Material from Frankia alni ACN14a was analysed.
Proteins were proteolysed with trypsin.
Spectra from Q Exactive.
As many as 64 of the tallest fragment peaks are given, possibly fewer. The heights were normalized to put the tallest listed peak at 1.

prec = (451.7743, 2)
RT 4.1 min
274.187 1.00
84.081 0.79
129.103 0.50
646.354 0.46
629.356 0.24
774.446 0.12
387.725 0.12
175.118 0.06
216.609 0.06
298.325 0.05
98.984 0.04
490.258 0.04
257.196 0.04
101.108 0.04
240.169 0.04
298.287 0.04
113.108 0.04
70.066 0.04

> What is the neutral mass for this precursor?
From (m/z − 1.00728) × 2 we get 901.534 Da.

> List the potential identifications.
KKGVTDVR [0.99]

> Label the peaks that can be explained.
y2+ (274.187) | Imm-K-NH3 (84.081) | y6+ (646.354) | b6+ (629.356) | y7+ (774.446) | y7++ (387.725) | y1+ (175.118) | y4+ (490.258) | b2+ (257.196) | a1+ (101.108) | b2-NH3+ (240.169)